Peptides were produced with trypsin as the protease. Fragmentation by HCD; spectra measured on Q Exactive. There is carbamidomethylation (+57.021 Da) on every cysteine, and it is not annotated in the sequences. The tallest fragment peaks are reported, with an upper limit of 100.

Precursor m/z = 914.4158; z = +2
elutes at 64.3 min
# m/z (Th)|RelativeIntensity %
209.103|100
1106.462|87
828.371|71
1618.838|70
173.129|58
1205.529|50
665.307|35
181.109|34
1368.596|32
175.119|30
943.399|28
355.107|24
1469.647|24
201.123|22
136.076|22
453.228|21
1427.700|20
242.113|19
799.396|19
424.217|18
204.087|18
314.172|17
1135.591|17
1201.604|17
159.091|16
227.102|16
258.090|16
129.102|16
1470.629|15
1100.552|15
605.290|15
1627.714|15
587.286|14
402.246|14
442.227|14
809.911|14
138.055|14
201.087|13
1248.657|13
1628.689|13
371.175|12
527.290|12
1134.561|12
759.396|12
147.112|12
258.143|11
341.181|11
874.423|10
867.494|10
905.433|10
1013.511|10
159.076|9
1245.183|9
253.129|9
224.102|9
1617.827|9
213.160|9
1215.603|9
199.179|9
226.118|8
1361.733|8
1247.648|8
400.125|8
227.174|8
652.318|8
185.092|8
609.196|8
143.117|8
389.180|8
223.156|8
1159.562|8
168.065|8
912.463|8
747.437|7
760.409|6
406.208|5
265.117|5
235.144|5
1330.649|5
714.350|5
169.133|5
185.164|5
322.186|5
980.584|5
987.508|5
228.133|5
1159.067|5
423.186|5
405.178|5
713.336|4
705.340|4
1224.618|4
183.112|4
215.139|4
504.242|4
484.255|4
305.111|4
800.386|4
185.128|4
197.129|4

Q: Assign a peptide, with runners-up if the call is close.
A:
* SIGTTYVYDYPDMFR | almost certain, 99%

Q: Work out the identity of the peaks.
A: {"y1": 175.119, "y2": 322.186, "y3": 453.228, "y5": 665.307, "y6": 828.371, "y7": 943.399, "y8": 1106.462, "y9": 1205.529, "y10": 1368.596, "y11": 1469.647, "y13": 1627.714, "b2": 201.123, "b3": 258.143, "b2-H2O": 183.112, "b4-H2O": 341.181, "b5-H2O": 442.227, "b6-H2O": 605.290, "a2": 173.129, "internal GTTY": 423.186, "Y immonium": 136.076}

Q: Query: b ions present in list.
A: b2 and b3.

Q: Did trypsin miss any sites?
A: There are none.